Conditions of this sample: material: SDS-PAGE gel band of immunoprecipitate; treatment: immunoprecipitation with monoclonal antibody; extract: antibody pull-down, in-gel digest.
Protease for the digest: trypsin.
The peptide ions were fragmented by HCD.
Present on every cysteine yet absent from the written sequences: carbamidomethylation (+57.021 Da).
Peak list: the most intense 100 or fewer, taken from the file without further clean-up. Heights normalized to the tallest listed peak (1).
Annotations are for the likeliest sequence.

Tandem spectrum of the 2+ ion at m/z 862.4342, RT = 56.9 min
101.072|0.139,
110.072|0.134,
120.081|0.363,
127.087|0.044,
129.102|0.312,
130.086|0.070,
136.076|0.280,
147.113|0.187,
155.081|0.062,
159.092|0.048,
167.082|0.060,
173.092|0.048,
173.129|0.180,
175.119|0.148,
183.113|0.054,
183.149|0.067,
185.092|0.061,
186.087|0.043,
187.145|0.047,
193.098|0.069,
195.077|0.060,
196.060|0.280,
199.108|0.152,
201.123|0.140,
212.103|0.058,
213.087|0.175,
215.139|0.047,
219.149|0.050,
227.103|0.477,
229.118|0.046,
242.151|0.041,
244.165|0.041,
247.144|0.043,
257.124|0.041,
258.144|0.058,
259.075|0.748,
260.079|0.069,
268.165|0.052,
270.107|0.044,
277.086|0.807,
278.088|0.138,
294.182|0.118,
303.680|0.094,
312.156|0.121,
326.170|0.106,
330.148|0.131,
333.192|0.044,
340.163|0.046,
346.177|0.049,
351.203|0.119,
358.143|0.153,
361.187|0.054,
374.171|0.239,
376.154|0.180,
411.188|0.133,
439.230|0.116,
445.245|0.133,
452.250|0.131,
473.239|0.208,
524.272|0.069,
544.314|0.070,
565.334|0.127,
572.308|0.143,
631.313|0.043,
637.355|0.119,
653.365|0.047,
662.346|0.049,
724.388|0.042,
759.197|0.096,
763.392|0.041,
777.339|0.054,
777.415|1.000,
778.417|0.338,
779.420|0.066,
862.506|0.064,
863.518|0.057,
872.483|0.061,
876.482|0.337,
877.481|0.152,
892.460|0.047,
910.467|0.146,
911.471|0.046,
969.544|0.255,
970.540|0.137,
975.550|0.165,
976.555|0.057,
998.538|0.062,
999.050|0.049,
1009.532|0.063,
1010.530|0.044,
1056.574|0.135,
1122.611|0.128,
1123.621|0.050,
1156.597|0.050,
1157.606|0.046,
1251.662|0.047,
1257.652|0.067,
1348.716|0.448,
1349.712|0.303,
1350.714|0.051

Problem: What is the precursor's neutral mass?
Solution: By the relation M = (m/z − 1.00728) × 2, M is 1722.854 Da.

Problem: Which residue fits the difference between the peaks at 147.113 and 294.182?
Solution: Delta = 147.069; match: phenylalanine (F) (residue mass 147.068).

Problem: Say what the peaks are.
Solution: 120.081 = immonium F, 129.102 = y1-H2O+, 130.086 = y1-NH3+, 147.113 = y1+, 187.145 = int(LT-CO), 199.108 = int(PE-CO), 201.123 = int(DL-CO), 213.087 = b2-CH4SO+, 215.139 = int(LT), 219.149 = int(FV-CO), 227.103 = int(PE), 229.118 = int(DL), 247.144 = int(FV), 259.075 = b2-H2O+, 260.079 = b2-H2O+ M+1, 277.086 = b2+, 278.088 = b2+ M+1, 294.182 = y2+, 312.156 = b3-CH4SO+, 326.170 = int(VPE), 333.192 = y3-H2O+, 351.203 = y3+, 358.143 = b3-H2O+, 374.171 = int(PEF), 376.154 = b3+, 452.250 = y4+, 473.239 = int(VPEF), 565.334 = y5+, 572.308 = int(PEFVV), 662.346 = y6-H2O+, 724.388 = y13++, 777.415 = y7+, 778.417 = y7+ M+1, 779.420 = y7+ M+2, 876.482 = y8+, 877.481 = y8+ M+1, 975.550 = y9+, 976.555 = y9+ M+1, 1122.611 = y10+, 1123.621 = y10+ M+1, 1251.662 = y11+, 1348.716 = y12+, 1349.712 = y12+ M+1, 1350.714 = y12+ M+2

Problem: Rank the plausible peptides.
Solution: EM[Oxidation]VPEFVVPDLTGFK (confidence 0.99)

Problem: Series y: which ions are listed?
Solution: y1, y2, y3, y4, y5, y7, y8, y9, y10, y11, y12 and y13.